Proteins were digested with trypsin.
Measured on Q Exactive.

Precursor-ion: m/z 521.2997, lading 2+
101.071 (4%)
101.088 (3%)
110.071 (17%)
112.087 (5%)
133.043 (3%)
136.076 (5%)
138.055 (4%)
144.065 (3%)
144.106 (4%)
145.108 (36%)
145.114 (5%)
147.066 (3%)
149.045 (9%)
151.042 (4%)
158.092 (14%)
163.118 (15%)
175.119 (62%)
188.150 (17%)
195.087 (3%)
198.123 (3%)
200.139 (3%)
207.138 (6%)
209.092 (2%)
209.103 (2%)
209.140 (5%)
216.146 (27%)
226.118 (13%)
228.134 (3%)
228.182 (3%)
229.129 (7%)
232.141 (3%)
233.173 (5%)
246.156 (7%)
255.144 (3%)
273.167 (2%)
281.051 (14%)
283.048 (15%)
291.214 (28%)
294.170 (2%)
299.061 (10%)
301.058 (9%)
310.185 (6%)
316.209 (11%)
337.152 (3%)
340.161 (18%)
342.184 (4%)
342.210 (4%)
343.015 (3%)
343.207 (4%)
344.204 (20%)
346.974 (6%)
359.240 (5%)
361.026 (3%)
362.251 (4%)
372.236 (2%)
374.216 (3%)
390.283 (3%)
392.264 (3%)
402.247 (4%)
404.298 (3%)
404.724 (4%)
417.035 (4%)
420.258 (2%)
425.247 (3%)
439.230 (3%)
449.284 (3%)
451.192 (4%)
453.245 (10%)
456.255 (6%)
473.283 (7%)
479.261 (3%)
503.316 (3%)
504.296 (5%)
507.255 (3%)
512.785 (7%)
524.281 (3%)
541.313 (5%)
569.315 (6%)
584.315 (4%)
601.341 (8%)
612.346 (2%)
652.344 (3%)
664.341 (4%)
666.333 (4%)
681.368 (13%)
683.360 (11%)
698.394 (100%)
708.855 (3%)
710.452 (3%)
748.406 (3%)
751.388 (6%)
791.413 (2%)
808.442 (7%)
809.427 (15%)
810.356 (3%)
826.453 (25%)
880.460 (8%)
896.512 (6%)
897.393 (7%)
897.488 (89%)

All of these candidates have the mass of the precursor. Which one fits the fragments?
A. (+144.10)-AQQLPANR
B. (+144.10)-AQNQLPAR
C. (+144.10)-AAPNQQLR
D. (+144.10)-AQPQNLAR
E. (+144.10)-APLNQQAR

D, that is, (+144.10)-AQPQNLAR. Counting the matched b and y ions gives 6 for A, 7 for B, 3 for C, 11 for D and 5 for E.

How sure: 99%
Fragment assignments:
101.071: immonium Q
112.087: immonium R-NH3
145.108: cleaved tag
158.092: y1-NH3
175.119: y1
188.150: a1
198.123: internal QP-CO
200.139: internal NL-CO
216.146: b1
226.118: internal QP
228.134: internal NL
229.129: y2-NH3
246.156: y2
316.209: a2
340.161: internal PQN
342.210: y3-NH3
344.204: b2
359.240: y3
453.245: internal PQNL
456.255: y4-NH3
473.283: y4
512.785: parent-NH3++
524.281: internal PQNLA
569.315: b4
584.315: y5-NH3
601.341: y5
666.333: b5-NH3
681.368: y6-NH3
683.360: b5
698.394: y6
809.427: y7-NH3
826.453: y7